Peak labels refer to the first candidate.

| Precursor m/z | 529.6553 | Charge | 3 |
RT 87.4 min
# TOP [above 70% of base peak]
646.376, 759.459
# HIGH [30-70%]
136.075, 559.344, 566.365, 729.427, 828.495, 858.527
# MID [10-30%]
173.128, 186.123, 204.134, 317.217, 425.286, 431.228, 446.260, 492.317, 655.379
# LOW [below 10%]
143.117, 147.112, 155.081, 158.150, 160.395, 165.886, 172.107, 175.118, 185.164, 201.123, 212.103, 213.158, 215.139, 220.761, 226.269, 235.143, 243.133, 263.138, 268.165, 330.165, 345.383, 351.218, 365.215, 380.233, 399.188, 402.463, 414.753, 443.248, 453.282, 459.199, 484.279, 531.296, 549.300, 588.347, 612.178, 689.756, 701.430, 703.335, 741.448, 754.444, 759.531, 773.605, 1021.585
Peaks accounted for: 759.459 y(7); 646.376 y(6); 729.427 b(6); 136.075 immonium Y; 566.365 b(5); 828.495 b(7); 559.344 y(5); 858.527 y(8); 431.228 internal PGIY; 425.286 a(4); 317.217 y(3); 204.134 y(2); 186.123 b(1); 446.260 y(4); 173.128 internal LS-CO; 268.165 internal IPG; 201.123 internal LS; 380.233 y(7)²⁺; 443.248 internal LSLE; 414.753 b(7)²⁺; 235.143 internal YV-CO; 453.282 b(4); 330.165 internal SLE; 185.164 internal VL-CO; 147.112 y(1); 365.215 b(6)²⁺; 263.138 internal YV; 741.448 y(7)-H2O; 1021.585 y(9); 213.158 internal VL; 701.430 a(6); 215.139 internal LE-CO; 155.081 internal PG; 243.133 internal LE
Peptide: [+57.0215]-KIPGIYVLSLEIGK 0.80 or K[+57.0215]IPGIYVLSLEIGK 0.10
Positional isomers that this scan does not fully resolve.
Organism: Homo sapiens
Observed mass: 1585.944 Da

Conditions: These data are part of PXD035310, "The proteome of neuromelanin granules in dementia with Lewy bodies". Sample origin: Homo sapiens. Proteolytic enzyme: trypsin. Which instrument and fragmentation? Orbitrap Fusion Lumos and HCD.